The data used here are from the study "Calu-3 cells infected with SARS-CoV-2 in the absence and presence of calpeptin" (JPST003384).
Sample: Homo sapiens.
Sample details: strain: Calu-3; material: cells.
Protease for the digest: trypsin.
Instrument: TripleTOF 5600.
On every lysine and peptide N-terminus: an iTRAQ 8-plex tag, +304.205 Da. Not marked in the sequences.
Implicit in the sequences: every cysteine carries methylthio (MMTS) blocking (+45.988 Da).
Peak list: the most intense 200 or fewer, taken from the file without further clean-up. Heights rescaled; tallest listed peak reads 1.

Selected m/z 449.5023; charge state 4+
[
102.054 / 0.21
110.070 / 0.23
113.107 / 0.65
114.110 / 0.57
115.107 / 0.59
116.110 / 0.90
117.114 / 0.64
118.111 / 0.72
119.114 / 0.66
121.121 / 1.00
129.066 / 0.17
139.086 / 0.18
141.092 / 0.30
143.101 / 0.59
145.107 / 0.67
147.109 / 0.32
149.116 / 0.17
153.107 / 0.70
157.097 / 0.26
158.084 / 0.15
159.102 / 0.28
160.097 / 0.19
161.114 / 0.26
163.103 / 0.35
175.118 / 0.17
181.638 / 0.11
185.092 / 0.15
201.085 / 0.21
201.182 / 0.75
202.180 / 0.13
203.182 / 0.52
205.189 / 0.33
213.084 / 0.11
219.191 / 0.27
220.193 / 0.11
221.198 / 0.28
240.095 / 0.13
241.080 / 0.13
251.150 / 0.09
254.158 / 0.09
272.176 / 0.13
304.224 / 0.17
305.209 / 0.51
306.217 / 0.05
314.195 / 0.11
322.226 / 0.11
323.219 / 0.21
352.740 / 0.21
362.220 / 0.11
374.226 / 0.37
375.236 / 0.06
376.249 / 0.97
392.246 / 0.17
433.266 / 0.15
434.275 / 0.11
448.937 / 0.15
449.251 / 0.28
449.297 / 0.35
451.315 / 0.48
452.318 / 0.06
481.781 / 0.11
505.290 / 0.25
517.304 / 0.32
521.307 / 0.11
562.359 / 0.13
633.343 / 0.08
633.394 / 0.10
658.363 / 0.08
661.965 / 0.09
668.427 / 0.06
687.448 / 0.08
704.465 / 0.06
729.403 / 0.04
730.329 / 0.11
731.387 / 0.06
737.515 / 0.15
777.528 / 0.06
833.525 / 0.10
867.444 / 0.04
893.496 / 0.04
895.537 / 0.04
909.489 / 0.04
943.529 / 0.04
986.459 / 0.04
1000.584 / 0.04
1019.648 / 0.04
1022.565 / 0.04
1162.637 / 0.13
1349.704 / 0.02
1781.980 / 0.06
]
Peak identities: y(1) 451.315, y(3) 704.465, y(3)++ 352.740, y(4) 833.525, y(5)++ 481.781, y(6)++ 517.304, y(7) 1162.637, b(1) 376.249, b(2) 505.290, b(3) 633.343, y(3)-NH3 687.448, imm E 102.054, reporter 113.107, reporter 114.110, reporter 115.107, reporter 116.110, reporter 117.114, reporter 118.111, reporter 119.114, reporter 121.121, y(1) iso1 452.318
Hits:
1. AEQEAEEPRK, 99%
Formula: C62[13C]14H127N21[15N]2O26
Monoisotopic mass: 1793.9733 Da
Intensity explained: 40%
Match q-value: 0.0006
Protein: SH2 domain-containing protein 4A (SH2D4A, Q9H788)
Position in protein: 106-115
Species: Homo sapiens
Precursor neutral mass: 1793.980 Da